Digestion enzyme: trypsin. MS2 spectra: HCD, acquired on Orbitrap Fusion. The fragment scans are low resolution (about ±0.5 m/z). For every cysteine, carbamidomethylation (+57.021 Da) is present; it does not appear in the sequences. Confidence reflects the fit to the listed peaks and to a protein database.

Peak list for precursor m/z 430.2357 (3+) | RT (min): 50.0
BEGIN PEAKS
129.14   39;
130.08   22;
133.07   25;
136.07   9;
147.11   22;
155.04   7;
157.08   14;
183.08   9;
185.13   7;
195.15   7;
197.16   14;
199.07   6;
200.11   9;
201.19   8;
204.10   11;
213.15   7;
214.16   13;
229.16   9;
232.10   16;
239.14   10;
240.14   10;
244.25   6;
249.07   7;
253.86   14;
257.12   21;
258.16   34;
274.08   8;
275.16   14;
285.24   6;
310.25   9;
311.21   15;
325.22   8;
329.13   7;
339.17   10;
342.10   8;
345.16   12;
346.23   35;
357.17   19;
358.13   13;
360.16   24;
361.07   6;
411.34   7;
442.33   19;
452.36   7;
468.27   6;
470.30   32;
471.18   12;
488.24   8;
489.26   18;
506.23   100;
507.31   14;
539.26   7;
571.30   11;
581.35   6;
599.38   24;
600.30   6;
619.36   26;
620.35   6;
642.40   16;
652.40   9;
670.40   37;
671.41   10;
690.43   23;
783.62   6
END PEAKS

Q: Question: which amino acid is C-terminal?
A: Residue: lysine (K).

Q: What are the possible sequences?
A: KIDLEALCAQK 99%

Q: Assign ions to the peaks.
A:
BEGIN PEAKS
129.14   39 y1-H2O;
130.08   22 ?;
133.07   25 ?;
136.07   9 ?;
147.11   22 y1;
155.04   7 ?;
157.08   14 ?;
183.08   9 ?;
185.13   7 ?;
195.15   7 ?;
197.16   14 ?;
199.07   6 ?;
200.11   9 ?;
201.19   8 ?;
204.10   11 ?;
213.15   7 ?;
214.16   13 a2;
229.16   9 ?;
232.10   16 ?;
239.14   10 ?;
240.14   10 ?;
244.25   6 ?;
249.07   7 ?;
253.86   14 y4(2+);
257.12   21 y2-H2O;
258.16   34 y2-NH3;
274.08   8 ?;
275.16   14 y2;
285.24   6 ?;
310.25   9 y5(2+);
311.21   15 ?;
325.22   8 ?;
329.13   7 ?;
339.17   10 b3-H2O;
342.10   8 ?;
345.16   12 ?;
346.23   35 y3;
357.17   19 b3;
358.13   13 ?;
360.16   24 ?;
361.07   6 ?;
411.34   7 ?;
442.33   19 a4;
452.36   7 b4-H2O;
468.27   6 ?;
470.30   32 b4;
471.18   12 b4+i;
488.24   8 y4-H2O;
489.26   18 y4-NH3;
506.23   100 y4;
507.31   14 y4+i;
539.26   7 ?;
571.30   11 ?;
581.35   6 ?;
599.38   24 b5;
600.30   6 b5+i;
619.36   26 y5;
620.35   6 y5+i;
642.40   16 ?;
652.40   9 b6-H2O;
670.40   37 b6;
671.41   10 b6+i;
690.43   23 y6;
783.62   6 ?
END PEAKS

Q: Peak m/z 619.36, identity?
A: That peak, m/z 619.36, is y5: the last 5 residues (LCAQK), charge 1+.

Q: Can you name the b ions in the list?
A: b3, b4, b5 and b6.

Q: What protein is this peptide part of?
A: Transcriptional repressor (N4G62_08835, A0ABU5LQX5, Sphingomonas sanguinis), residues 4 to 14.